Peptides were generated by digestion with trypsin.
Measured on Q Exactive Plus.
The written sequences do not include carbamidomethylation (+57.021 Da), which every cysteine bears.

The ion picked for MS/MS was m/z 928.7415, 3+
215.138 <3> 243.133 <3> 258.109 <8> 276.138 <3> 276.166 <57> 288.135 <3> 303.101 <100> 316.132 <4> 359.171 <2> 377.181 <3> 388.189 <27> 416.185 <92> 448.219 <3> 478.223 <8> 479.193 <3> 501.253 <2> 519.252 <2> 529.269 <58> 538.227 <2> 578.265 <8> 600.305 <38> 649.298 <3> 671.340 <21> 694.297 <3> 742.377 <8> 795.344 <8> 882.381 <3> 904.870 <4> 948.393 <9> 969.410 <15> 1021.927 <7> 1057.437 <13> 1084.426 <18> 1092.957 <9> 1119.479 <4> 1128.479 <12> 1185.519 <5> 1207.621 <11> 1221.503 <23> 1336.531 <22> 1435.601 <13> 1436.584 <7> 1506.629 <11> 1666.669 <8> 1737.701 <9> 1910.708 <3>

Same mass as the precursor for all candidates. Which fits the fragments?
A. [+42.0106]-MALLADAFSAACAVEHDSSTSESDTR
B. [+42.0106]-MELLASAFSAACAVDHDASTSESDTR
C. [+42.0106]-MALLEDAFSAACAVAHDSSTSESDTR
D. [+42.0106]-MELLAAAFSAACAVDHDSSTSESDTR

Option D.

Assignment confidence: near certain, 99%
Fragment annotation: 215.138 [int EL-CO], 243.133 [int EL], 276.166 [y2+], 303.101 [b2+], 377.181 [int AAFS], 388.189 [a3+], 416.185 [b3+], 478.223 [y4+], 529.269 [b4+], 600.305 [b5+], 671.340 [b6+], 694.297 [y6+], 742.377 [b7+], 795.344 [y7+], 882.381 [y8+], 904.870 [y17++], 948.393 [y18++], 969.410 [y9+], 1021.927 [y19++], 1057.437 [y20++], 1084.426 [y10+], 1092.957 [y21++], 1119.479 [y22-H2O++], 1128.479 [y22++], 1221.503 [y11+], 1336.531 [y12+], 1435.601 [y13+], 1506.629 [y14+], 1666.669 [y15+], 1737.701 [y16+]